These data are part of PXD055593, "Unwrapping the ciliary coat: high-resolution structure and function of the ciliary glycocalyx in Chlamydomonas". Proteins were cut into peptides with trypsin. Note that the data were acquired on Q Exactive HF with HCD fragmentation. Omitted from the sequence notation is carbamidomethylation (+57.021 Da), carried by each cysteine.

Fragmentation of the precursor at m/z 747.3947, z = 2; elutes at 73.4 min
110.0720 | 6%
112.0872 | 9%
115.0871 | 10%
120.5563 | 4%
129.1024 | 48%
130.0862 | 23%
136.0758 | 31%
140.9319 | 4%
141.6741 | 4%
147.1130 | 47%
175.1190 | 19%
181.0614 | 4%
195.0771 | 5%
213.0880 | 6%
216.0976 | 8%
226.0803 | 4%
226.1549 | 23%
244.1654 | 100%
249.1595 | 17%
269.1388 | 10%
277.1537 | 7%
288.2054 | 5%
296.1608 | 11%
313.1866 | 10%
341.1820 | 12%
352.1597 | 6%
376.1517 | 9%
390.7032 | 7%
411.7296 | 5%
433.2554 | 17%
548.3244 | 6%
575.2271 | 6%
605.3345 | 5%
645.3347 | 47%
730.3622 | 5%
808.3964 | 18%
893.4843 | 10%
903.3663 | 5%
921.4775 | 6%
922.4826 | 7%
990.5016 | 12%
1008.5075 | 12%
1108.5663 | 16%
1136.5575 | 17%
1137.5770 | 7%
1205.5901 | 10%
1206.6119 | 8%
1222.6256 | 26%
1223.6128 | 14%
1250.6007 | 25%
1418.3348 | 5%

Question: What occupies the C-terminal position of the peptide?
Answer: Lysine, K.

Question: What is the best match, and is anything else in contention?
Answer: YLRPDYLSQNPK
Confidence: 0.99

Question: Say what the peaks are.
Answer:
ion	m/z
immonium R-NH3	112.0872
y1-H2O	129.1024
y1-NH3	130.0862
immonium Y	136.0758
y1	147.1130
internal PD	213.0880
internal SQ	216.0976
y2-H2O	226.1549
y2	244.1654
a2	249.1595
b2	277.1537
y3-NH3	341.1820
internal PDY	376.1517
b3	433.2554
b5	645.3347
b6	808.3964
a7	893.4843
b7	921.4775
b7 iso1	922.4826
b8-H2O	990.5016
b8	1008.5075
b9	1136.5575
a10	1222.6256
b10	1250.6007

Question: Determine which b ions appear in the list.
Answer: b2, b3, b5, b6, b7, b8, b9 and b10.

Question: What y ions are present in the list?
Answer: y1 and y2.